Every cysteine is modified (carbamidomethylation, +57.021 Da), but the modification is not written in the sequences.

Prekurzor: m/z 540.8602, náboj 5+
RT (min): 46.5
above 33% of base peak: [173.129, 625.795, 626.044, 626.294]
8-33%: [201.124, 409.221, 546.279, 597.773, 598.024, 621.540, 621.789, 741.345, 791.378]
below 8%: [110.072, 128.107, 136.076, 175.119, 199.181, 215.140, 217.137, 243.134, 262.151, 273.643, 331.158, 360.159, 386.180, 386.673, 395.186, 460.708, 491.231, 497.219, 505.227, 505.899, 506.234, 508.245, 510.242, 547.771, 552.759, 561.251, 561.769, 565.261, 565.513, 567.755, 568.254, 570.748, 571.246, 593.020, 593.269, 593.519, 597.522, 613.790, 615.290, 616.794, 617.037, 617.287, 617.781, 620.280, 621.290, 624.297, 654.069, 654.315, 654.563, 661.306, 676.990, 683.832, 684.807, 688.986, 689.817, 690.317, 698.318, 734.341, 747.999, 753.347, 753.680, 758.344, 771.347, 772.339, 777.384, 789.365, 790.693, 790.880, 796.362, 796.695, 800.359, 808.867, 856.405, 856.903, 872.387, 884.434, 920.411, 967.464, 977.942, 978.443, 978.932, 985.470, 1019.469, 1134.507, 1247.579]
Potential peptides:
#1 SLLENDRQQTHMLDVMQDHFSR (99%)
Modified residues: none; Theoretical neutral mass: 2699.2544 Da; Precursor mass error: +3.8 ppm; Intensity explained: 35%; Cleavages seen: 17 of 21; Protein match: Clusterin (CLU, P10909); Location: 161-182; Organism: Homo sapiens; Order taken from the database: S1-L2, N5-D6, R7-Q9
Identified fragments: [(110.072, "immonium H"), (173.129, "a2"), (175.119, "y1"), (201.124, "b2"), (262.151, "y2"), (273.643, "y4^2+"), (331.158, "y5^2+"), (360.159, "MLD internal"), (386.180, "y6-18^2+"), (386.673, "y6-17^2+"), (395.186, "y6^2+"), (409.221, "y3"), (460.708, "y7^2+"), (497.219, "HMLD internal"), (505.899, "y12^3+"), (506.234, "y12^3+ isotope"), (510.242, "y8^2+"), (546.279, "y4"), (567.755, "y9^2+"), (568.254, "y9^2+ isotope"), (615.290, "y10-18^2+"), (624.297, "y10^2+"), (654.315, "b6-18"), (661.306, "y5"), (676.990, "y16^3+"), (689.817, "y11^2+"), (690.317, "y11^2+ isotope"), (753.347, "y18^3+"), (753.680, "y18^3+ isotope"), (758.344, "y12^2+"), (772.339, "y6-17"), (789.365, "y6"), (796.362, "y19^3+"), (796.695, "y19^3+ isotope"), (800.359, "y13-17^2+"), (808.867, "y13^2+"), (920.411, "y7"), (1019.469, "y8"), (1134.507, "y9"), (1247.579, "y10")]

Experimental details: The material is from Homo sapiens. Fragmentation method: HCD.